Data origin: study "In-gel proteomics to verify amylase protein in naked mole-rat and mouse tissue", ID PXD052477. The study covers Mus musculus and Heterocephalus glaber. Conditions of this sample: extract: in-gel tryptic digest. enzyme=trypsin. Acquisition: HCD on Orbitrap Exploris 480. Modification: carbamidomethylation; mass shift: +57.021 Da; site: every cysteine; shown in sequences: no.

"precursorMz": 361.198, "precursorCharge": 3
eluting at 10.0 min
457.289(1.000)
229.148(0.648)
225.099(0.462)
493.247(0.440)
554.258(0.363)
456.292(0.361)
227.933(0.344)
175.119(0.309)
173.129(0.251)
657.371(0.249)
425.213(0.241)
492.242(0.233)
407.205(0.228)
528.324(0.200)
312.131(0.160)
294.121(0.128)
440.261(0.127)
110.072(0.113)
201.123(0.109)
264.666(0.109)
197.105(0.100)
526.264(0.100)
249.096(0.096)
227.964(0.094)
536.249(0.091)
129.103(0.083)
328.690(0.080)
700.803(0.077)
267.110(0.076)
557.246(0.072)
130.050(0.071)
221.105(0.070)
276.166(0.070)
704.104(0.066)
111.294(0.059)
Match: SHSLEAPGKR [99%]
Modified residues: none
Molecular formula: C45H76N16O15
Cleavages seen: 6 of 9
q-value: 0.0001
Peak labels:
H immonium: 110.072
int. SL-CO: 173.129
y1+: 175.119
a2+: 197.105
int. SL: 201.123
b2+: 225.099
y4++: 229.148
y5++: 264.666
b3-H2O+: 294.121
b3+: 312.131
b4-H2O+: 407.205
b4+: 425.213
y4-NH3+: 440.261
y4+: 457.289
a5+: 526.264
y5+: 528.324
b5-H2O+: 536.249
b5+: 554.258
y6+: 657.371